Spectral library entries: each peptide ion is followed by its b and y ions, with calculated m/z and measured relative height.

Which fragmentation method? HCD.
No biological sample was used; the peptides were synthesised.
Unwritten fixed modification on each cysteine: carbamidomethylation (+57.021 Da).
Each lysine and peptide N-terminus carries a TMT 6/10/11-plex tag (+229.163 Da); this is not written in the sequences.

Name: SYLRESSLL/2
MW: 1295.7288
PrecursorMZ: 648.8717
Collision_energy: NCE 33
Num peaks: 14
132.102 10 y1
245.186 22 y2
317.202 18 b1
375.229 22 b4 2+
439.750 24 b5 2+
480.266 14 b2
483.266 15 b6 2+
526.782 40 b7 2+
583.324 100 b8 2+
593.350 24 b3
704.394 6 y6
817.478 7 y7
980.541 16 y8
1052.557 4 b7

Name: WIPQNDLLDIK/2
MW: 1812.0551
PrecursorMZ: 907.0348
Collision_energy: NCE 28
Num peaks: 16
376.276 16 y1
416.250 43 b1
489.360 46 y2
529.334 100 b2
604.387 8 y3
642.872 5 y9 2+
699.414 4 y10 2+
717.471 3 y4
754.445 2 b4
830.555 7 y5
945.582 1 y6
983.515 4 b6
1059.625 1 y7
1284.736 15 y9
1324.710 4 b9
1397.820 1 y10

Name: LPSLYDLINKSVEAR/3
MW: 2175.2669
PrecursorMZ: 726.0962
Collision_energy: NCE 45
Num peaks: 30
175.119 63 y1
246.156 87 y2
343.254 100 b1
375.199 8 y3
440.307 4 b2
459.782 3 y6 2+
474.267 8 y4
516.804 3 y7 2+
527.339 32 b3
561.299 16 y5
573.346 6 y8 2+
629.888 21 y9 2+
640.423 33 b4
687.401 4 y10 2+
768.933 4 y11 2+
803.486 6 b5
825.475 2 y12 2+
868.991 3 y13 2+
901.545 5 b12 2+
917.517 9 y14 2+
918.513 51 b6
1031.597 9 b7
1032.600 17 y7
1144.682 4 b8
1145.684 10 y8
1258.768 11 y9
1373.795 8 y10
1536.858 6 y11
1649.942 2 y12
1736.974 2 y13

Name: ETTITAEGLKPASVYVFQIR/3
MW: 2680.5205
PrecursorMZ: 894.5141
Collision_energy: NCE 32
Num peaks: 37
175.119 21 y1
288.203 3 y2
359.213 13 b1
460.260 6 b2
561.308 10 b3
563.330 5 y4
662.398 2 y5
674.392 10 b4
751.945 100 b10 2+
768.959 14 y11 2+
775.440 10 b5
800.472 3 b11 2+
825.462 10 y6
835.990 5 b12 2+
846.477 8 b6
854.011 32 y13 2+
879.506 13 b13 2+
918.533 10 y14 2+
924.530 5 y7
929.040 13 b14 2+
954.051 8 y15 2+
975.520 14 b7
1004.575 14 y16 2+
1010.572 16 b15 2+
1011.562 10 y8
1032.541 8 b8
1060.106 14 b16 2+
1061.117 8 y17 2+
1082.599 3 y9
1111.641 10 y18 2+
1133.640 8 b17 2+
1145.625 8 b9
1162.165 14 y19 2+
1179.652 63 y10
1197.670 10 b18 2+
1254.212 10 b19 2+
1536.910 3 y11